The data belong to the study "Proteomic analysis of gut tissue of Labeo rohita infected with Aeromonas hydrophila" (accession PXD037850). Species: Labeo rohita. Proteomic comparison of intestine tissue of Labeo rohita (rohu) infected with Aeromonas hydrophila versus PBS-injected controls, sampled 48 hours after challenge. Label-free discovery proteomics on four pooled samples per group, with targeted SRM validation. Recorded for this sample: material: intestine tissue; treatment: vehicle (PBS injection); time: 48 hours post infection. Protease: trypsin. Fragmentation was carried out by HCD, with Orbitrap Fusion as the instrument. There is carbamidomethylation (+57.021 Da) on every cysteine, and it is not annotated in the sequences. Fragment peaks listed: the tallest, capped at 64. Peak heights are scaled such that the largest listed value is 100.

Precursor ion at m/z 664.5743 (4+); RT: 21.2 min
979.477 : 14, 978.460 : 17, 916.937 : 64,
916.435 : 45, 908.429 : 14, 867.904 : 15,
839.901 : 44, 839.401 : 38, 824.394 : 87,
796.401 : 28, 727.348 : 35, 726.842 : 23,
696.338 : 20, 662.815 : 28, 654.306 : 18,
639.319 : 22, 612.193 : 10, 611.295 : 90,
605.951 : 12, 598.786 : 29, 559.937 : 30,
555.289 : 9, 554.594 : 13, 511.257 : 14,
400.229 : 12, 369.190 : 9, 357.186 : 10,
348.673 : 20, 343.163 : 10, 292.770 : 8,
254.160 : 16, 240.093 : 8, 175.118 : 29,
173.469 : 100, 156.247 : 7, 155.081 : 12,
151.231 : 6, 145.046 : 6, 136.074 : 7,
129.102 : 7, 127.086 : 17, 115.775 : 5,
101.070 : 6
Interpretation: RPEQQGQPGPQQQGGQGEGRPPADR
ID confidence: confident
Lower-ranked matches: none close
Theoretical neutral mass: 2654.2658 Da
Intensity explained: 75%
Bonds covered: 12 of 24
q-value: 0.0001
Stretches of unproven order: R1-P2, E3-Q4, P10-Q11, G14-R20, P21-D24
Labelled peaks: 175.118 y1+, 555.289 y5+, 598.786 y12++, 662.815 y13++, 726.842 y14++, 839.401 y16++, 559.937 y16+++, 867.904 y17++, 916.435 y18++, 611.295 y18+++, 254.160 b2+, 511.257 b4+, 639.319 b5+, 696.338 b6+, 348.673 b6++, 824.394 b7+, 978.460 b9+, 343.163 y3-H2O+, 654.306 y13-NH3++, 796.401 a7+, 127.086 int(PG-CO), 155.081 int(PG), 101.070 imm Q, 727.348 y14++ 13C, 839.901 y16++ 13C, 916.937 y18++ 13C